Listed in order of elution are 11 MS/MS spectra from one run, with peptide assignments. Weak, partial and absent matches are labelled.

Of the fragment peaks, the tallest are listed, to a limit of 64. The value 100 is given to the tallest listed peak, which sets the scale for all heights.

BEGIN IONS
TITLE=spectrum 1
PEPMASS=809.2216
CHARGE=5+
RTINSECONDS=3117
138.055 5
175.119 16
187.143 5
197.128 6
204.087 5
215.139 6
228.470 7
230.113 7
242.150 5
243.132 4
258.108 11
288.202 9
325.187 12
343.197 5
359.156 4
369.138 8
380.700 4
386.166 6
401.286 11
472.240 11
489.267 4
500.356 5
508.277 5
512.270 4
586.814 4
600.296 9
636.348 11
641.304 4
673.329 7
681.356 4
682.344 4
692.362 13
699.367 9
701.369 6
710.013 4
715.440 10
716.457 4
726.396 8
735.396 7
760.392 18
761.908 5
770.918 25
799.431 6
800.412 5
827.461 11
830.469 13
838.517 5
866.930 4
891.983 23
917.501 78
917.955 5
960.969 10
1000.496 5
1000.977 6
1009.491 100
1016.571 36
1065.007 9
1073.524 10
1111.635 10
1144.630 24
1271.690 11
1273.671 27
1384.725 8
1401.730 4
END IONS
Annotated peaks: y1+ +R = 175.12, y7+ = 760.39, y7++ = 380.70, y16++ = 866.93, y18++ +ST = 960.97, y19++ +P = 1009.49, y19+++ = 673.33, y20++ +Q = 1073.52, b11++ = 586.81, b12+ +V = 1271.69, b12++ = 636.35, b14++ +PT = 735.40, b15++ +A = 770.92, b16++ +L = 827.46, b17++ +E = 891.98, b23+++ = 799.43, b26++ +TDR = 1384.73, y19-H2O++ = 1000.50, y19-NH3++ = 1000.98, y20-NH3++ = 1065.01, b14-H2O++ = 726.40, b15-H2O++ = 761.91, int. VP = 197.13, int. LE-CO = 215.14, int. LQ = 242.15, int. LE = 243.13, int. PTALE = 512.27
Peptide: SRSSVKTPETVVPTALELQPSTSTDRPVTSEPTSQATR as its M+1 isotope (0.90)
Bond coverage: 14 of 37
Protein match: Mediator of DNA damage checkpoint protein 1 (MDC1, Q14676)
Residues: 1192-1229
Precursor neutral mass: 4041.072 Da (M+1 peak)
Order not fixed by the main ion series: S1-V11, P13-T14, S21-T22, T24-R26, P27-E31, P32-T37

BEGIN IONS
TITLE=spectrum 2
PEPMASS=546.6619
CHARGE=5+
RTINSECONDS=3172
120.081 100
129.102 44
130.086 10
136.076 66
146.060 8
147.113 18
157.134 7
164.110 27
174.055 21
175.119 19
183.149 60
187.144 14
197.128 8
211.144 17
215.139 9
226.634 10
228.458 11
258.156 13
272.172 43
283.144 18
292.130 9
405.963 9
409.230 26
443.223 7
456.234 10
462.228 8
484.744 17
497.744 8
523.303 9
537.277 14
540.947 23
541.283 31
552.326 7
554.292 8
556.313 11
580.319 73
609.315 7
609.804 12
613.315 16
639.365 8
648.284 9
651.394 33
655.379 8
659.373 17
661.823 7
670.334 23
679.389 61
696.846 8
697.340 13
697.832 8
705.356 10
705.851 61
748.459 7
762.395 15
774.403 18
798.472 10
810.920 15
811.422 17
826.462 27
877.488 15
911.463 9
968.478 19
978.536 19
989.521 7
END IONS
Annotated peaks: y1+ +K = 147.11, y8++ = 462.23, y9++ +A = 497.74, y10++ +L = 554.29, b4+ = 443.22, b5+ +L = 556.31, b6+ +V = 655.38, b12++ = 648.28, y1-H2O+ = 129.10, y1-NH3+ = 130.09, y7-H2O+ = 774.40, y11-H2O++ = 609.32, y11-NH3++ = 609.80, b9-NH3+ = 968.48, b9-NH3++ = 484.74
Peptide: KENALVQMADGNQAQLAMSHLNGHK with an aluminium ion in place of three protons (+23.958 Da); the site is not settled (0.40) or something else (0.60)
Precursor neutral mass: 2728.273 Da

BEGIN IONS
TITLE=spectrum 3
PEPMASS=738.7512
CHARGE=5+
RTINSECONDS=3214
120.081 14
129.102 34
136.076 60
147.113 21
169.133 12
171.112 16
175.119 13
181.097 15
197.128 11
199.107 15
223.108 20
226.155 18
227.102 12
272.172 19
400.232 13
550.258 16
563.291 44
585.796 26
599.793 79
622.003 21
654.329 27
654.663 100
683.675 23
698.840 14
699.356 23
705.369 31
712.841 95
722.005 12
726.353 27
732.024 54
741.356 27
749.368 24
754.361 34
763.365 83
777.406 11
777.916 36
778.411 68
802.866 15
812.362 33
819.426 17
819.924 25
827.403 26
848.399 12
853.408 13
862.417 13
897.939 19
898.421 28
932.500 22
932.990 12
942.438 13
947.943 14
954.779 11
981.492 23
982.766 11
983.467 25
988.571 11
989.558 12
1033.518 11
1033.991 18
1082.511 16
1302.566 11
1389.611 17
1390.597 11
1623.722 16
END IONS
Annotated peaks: y1+ +R = 175.12, y2+ +P = 272.17, y3+ +Q = 400.23, y4+ +Y = 563.29, y5+ +Y = 726.35, y6+ +T = 827.40, y7+ +D = 942.44, y10+ +SSW = 1302.57, y11+ +S = 1389.61, y13+ +PH = 1623.72, y13++ = 812.36, y15++ +TA = 898.42, y16++ +V = 947.94, y17++ +A = 983.47, y18++ +T = 1033.99, y19++ +P = 1082.51, y19+++ = 722.01, b10++ = 550.26, b11++ +V = 599.79, b13++ +PE = 712.84, b14++ +T = 763.37, b16++ +PT = 862.42, b17++ +A = 897.94, b20++ +VTA = 1033.52, b27+++ = 954.78, b14-H2O++ = 754.36, b16-H2O++ = 853.41, int. VP-CO = 169.13, int. AV = 171.11, int. TP-H2O = 181.10, int. VP = 197.13, int. TP = 199.11, int. PE = 227.10, Imm-Y = 136.08
Peptide: ERDSERAPASVPETPTAVTAPHSSSWDTYYQPR as its M+1 isotope (0.99)
Bond coverage: 18 of 32
Protein match: Phosphatidylserine lipase ABHD16A (ABHD16A, O95870)
Residues: 19-51
Precursor neutral mass: 3688.720 Da (M+1 peak)
Order not fixed by the main ion series: E1-S10, P12-E13, T19-A20, P21-H22, S24-W26

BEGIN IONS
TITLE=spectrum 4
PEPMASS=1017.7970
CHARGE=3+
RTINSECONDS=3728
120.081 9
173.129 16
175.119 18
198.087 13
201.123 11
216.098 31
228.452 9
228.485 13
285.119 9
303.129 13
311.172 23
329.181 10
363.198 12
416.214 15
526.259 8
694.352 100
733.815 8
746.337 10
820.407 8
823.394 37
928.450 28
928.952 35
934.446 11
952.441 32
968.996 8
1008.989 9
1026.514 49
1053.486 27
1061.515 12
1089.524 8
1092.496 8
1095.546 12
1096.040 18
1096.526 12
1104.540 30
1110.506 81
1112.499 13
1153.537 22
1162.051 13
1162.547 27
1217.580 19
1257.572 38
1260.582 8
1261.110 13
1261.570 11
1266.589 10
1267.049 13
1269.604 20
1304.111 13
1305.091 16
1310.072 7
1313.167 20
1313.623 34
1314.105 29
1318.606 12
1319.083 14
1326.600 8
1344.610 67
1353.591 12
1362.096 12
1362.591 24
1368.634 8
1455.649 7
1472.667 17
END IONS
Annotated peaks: y1+ +R = 175.12, y3+ +ST = 363.20, y4+ +Y = 526.26, y6+ +PA = 694.35, y7+ +E = 823.39, y8+ +E = 952.44, y9+ +T = 1053.49, y10+ +G = 1110.51, y11+ +F = 1257.57, y12+ +S = 1344.61, y13+ +Q = 1472.67, y16++ +RNL = 928.45, y18++ +PV = 1026.51, y20++ +SS[Phospho] = 1153.54, y24++ = 1362.10, b2+ +LS = 201.12, b3+ +Q = 329.18, b4+ +S = 416.21, b7+ +SQD = 746.34, b13++ = 733.82, y10-H2O+ = 1092.50, y12-H2O+ = 1326.60, y13-NH3+ = 1455.65, y20-H3PO4++ = 1104.54, y21-H3PO4++ = 1162.05, y23-H3PO4++ = 1269.60, y23-NH3++ = 1310.07, y24-NH3++ = 1353.59, b3-H2O+ = 311.17, b13-H3PO4+ = 1368.63, a2+ = 173.13, int. SQ-H2O = 198.09, int. SQ = 216.10, int. SQS-H2O = 285.12, int. SQS = 303.13, Imm-F = 120.08, y16++ 13C = 928.95, y21-H3PO4++ 13C = 1162.55, y24++ 13C = 1362.59
Peptide: LSQSSQDSS[Phospho]PVRNLQSFGTEEPAYSTR (0.85) or LSQSSQDS[Phospho]SPVRNLQSFGTEEPAYSTR (0.15)
Same sequence; the site is what is uncertain.
Bond coverage: 18 of 26
Protein match: Histone acetyltransferase KAT7 (KAT7, O95251)
Residues: 49-75
Precursor neutral mass: 3050.369 Da
Order not fixed by the main ion series: L1-S2, S5-D7, S8-S9, P10-V11, R12-N13, P22-A23, S25-T26

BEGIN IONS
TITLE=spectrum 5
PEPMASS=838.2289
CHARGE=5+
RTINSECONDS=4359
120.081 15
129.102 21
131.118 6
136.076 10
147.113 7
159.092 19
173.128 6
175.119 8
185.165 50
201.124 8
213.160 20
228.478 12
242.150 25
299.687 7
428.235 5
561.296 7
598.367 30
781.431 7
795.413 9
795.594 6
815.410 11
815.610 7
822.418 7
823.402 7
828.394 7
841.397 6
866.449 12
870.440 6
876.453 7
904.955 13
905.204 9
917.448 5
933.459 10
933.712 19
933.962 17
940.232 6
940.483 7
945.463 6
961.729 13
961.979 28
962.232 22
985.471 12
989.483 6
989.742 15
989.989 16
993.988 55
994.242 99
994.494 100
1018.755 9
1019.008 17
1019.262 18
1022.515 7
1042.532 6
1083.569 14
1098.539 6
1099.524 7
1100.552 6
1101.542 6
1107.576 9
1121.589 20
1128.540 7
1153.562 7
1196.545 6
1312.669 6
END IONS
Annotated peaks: y1+ +R = 175.12, y6+ = 598.37, y6++ = 299.69, y11+ = 1121.59, y11++ = 561.30, y16++ = 866.45, y22++ = 1153.56, b2+ +LQ = 242.15, b3+ +W = 428.24, b19++ = 1083.57, b7-NH3+ = 822.42, Imm-F = 120.08, Imm-W = 159.09
Peptide: LQWPGKEPQVTFPIKEPSCSSLWTSHVPASHMPLAAAR as its M+3 isotope (0.30) or LQWPGKEPQ[Deamidated]VTFPIKEPSCSSLWTSHVPASHMPLAAAR as its M+2 isotope (0.30) or something else (0.40)
The 1 Da shift has two readings: isotope or deamidation.
Precursor neutral mass: 4186.108 Da (M+3 peak)

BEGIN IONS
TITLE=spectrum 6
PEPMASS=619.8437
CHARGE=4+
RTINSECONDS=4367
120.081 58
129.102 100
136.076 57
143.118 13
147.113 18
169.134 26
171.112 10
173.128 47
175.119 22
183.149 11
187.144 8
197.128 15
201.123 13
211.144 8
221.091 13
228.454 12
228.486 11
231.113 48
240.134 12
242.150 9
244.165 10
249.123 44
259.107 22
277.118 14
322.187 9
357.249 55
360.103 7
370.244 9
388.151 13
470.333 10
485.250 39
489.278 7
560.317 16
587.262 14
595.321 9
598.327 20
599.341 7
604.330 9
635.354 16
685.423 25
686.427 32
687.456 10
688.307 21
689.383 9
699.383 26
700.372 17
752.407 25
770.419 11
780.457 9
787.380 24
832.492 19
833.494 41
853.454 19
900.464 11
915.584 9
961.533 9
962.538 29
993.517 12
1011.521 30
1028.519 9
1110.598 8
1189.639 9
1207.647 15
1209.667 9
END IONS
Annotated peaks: none
Peptide: no reliable match
Precursor neutral mass: 2475.346 Da

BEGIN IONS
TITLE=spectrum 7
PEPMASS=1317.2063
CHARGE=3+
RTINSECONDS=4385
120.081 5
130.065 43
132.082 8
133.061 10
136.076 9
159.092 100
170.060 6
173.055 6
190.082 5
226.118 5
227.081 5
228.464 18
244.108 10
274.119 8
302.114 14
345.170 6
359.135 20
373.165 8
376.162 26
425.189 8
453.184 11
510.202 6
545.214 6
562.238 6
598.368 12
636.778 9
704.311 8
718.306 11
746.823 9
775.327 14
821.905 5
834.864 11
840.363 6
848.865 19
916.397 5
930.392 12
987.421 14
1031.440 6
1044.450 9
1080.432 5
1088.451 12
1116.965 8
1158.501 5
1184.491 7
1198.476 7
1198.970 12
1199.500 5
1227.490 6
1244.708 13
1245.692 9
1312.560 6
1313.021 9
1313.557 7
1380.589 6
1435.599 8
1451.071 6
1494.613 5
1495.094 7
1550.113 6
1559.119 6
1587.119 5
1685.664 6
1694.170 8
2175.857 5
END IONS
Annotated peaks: y1+ +N = 133.06, y2+ +G = 190.08, y3+ +W = 376.16, y4+ +W = 562.24, b6+ = 453.18, b7+ +G = 510.20, b10+ +SSR = 840.36, b12+ +GF = 1044.45, b14+ +GG = 1158.50, b16++ +GG = 636.78, b17+ +Y = 1435.60, b17++ = 718.31, b18++ +G = 746.82, b19++ +G = 775.33, b20++ +F = 848.87, b21++ +Y = 930.39, b22++ +N = 987.42, b24+ +SD = 2175.86, b24++ = 1088.45, b25++ +G = 1116.97, b26++ +Y = 1198.48, b31++ = 1451.07, b32++ +S = 1494.61, b34++ +QG = 1587.12, b36++ +VD = 1694.17, y2-NH3+ = 173.06, y3-NH3+ = 359.14, y4-NH3+ = 545.21, y9-NH3+ = 1031.44, b33-NH3++ = 1550.11, b36-NH3++ = 1685.66, a6+ = 425.19, int. WG = 244.11, int. DW-CO = 274.12, int. DW = 302.11, int. WW-CO = 345.17, int. WW = 373.17, Imm-F = 120.08, Imm-Y = 136.08, Imm-W = 159.09, b26++ 13C = 1198.97
Peptide: SGGGGHGSSRGFGGGGYGGFYNSDGYGGNYNSQGVDWWGN as its M+1 isotope (0.75) or SGGGGHGSSRGFGGGGYGGFYNSDGYGGN[Deamidated]YNSQGVDWWGN (0.15)
The 1 Da shift has two readings: isotope or deamidation.
Protein match: ATP-dependent RNA helicase DDX3X (DDX3X, O00571)
Residues: 623-662
Precursor neutral mass: 3948.597 Da (M+1 peak)

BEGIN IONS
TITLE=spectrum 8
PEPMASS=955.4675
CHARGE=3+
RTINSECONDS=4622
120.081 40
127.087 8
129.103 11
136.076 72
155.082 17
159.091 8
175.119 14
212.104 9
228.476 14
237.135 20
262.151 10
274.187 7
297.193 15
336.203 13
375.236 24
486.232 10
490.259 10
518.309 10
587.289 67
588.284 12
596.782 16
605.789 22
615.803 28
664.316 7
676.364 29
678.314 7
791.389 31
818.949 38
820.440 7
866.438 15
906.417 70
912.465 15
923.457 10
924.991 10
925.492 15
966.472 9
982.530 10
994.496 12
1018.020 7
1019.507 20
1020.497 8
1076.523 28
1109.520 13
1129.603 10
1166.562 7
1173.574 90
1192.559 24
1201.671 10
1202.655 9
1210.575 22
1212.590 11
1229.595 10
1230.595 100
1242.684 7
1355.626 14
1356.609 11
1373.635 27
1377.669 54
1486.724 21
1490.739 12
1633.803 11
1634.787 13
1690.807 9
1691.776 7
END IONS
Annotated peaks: y11+ = 1229.60, b9+ = 982.53, b10+ +F = 1129.60, b11+ +I = 1242.68, b15++ = 866.44, y1-H2O+ = 129.10, b2-NH3++ = 120.08, Imm-Y = 136.08, y11+ 13C = 1230.60
Peptide: VRINDLEAAFIYNDPTLEVCHSESK as its M+1 isotope (0.55) or VRINDLEAAFIYN[Deamidated]DPTLEVCHSESK (0.10) or something else (0.35)
The 1 Da shift has two readings: isotope or deamidation.
Precursor neutral mass: 2863.381 Da (M+1 peak)

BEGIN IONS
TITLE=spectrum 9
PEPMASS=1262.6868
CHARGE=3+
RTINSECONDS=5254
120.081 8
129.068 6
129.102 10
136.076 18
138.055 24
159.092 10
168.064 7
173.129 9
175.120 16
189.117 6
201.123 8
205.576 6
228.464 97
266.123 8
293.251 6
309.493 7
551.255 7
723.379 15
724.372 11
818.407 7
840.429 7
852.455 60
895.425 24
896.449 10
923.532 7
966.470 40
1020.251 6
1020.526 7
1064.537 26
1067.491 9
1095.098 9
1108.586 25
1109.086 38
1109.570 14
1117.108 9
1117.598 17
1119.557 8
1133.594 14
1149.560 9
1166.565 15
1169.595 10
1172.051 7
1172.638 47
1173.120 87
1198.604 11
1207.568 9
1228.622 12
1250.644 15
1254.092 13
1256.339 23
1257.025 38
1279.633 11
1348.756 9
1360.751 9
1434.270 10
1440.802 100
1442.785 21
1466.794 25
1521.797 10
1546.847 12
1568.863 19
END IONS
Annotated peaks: y1+ +R = 175.12, y13+ = 1440.80, y14+ +Q = 1568.86, y25++ = 1360.75, y27++ +PD = 1466.79, b8+ = 852.46, b10+ +PD = 1064.54, b15+ = 1546.85, b21++ = 1108.59, b22++ +Q = 1172.64, precursor-NH3+++ = 1256.34, Imm-F = 120.08, b21++ 13C = 1109.09
Peptide: GPLAIREDPDKGVVVQGLSFHQPASAEQLLEILTR as its M+2 isotope (0.60) or something else (0.40)
Precursor neutral mass: 3785.039 Da (M+2 peak)

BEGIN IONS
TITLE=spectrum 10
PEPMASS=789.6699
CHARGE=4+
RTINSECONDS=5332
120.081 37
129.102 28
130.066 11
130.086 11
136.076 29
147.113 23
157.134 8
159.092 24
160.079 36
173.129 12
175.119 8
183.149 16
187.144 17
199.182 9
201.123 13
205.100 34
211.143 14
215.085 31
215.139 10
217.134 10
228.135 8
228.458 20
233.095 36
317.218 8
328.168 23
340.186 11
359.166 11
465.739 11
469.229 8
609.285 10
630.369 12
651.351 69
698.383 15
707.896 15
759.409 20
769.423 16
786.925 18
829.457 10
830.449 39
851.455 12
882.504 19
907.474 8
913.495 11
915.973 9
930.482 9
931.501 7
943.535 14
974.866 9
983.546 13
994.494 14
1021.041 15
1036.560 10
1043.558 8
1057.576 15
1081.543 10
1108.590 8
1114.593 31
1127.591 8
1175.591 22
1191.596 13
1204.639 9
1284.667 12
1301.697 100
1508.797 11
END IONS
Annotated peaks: y1+ +K = 147.11, y5+ = 630.37, y6+ +E = 759.41, y7+ +A = 830.45, y8+ +L = 943.54, y9+ +N = 1057.58, y10+ +F = 1204.64, y11+ +P = 1301.70, y11++ = 651.35, y12++ +L = 707.90, y14++ +GT = 786.93, y15++ +E = 851.46, y16++ +E = 915.97, y18++ +PL = 1021.04, y24+++ = 913.50, y26+++ +LA = 974.87, b2+ +MT = 233.10, b8+ = 930.48, b8++ = 465.74, b9+ +I = 1043.56, b10+ +A = 1114.59, y1-H2O+ = 129.10, y1-NH3+ = 130.09, y11-NH3+ = 1284.67, b2-H2O+ = 215.09, b3-H2O+ = 328.17, a2+ = 205.10, int. PL-CO = 183.15, int. TL-CO = 187.14, int. PL = 211.14, int. TL = 215.14, int. NL = 228.14, int. PLE = 340.19, int. PLEE = 469.23, Imm-F = 120.08
Peptide: MTLADIERIAPLEEGTLPFNLAEAQRQK as its M+1 isotope (0.99)
Bond coverage: 17 of 27
Protein match: Electrogenic aspartate/glutamate antiporter SLC25A13, mitochondrial (SLC25A13, Q9UJS0)
Residues: 285-312
Precursor neutral mass: 3154.650 Da (M+1 peak)
Order not fixed by the main ion series: M1-T2, L3-A4, D5-R8, P11-L12, G15-T16, A24-Q27

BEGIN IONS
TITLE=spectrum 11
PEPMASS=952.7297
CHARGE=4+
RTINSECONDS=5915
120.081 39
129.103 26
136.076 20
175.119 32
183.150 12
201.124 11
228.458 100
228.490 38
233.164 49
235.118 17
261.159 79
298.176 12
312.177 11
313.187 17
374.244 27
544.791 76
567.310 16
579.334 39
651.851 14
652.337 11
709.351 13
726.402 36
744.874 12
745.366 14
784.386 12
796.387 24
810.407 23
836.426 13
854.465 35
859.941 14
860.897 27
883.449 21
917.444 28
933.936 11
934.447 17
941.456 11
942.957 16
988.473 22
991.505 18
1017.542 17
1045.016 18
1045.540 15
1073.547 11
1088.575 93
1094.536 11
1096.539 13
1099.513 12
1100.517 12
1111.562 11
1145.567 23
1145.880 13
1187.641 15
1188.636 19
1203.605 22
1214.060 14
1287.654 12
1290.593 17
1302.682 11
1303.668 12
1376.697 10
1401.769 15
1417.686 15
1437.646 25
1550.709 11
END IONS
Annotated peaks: y1+ +R = 175.12, y2+ +H = 312.18, y5+ +PAV = 579.33, y6+ +F = 726.40, y7+ +Q = 854.47, y8+ +H = 991.51, y9+ +P = 1088.58, y9++ = 544.79, y10+ +D = 1203.61, y11+ +V = 1302.68, y11++ = 651.85, y12+ +D = 1417.69, y12++ = 709.35, y13++ +A = 744.87, y14++ +C = 796.39, y15++ +E = 860.90, y16++ +L = 917.44, y18++ +AA = 988.47, y19++ +L = 1045.02, y20++ +V = 1094.54, b2+ +LF = 261.16, b3+ +L = 374.24, b7+ = 836.43, b12+ = 1376.70, b14++ +QD = 810.41, b15++ +V = 859.94, a2+ = 233.16, int. PH = 235.12, int. PSK = 313.19, Imm-F = 120.08
Peptide: LFLFGEEPSKLDQDVLAALECADVDPHQFPAVHR as its M+1 isotope (0.99)
Bond coverage: 21 of 33
Protein match: Ankyrin repeat and LEM domain-containing protein 2 (ANKLE2, Q86XL3)
Residues: 824-857
Precursor neutral mass: 3806.890 Da (M+1 peak)
Order not fixed by the main ion series: L1-F2, F4-E7, P8-D12, Q13-D14, P30-V32

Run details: The biological source of the sample is Homo sapiens. Cleaved with trypsin. Instrument used: Orbitrap Exploris 480. Fragmentation used: HCD.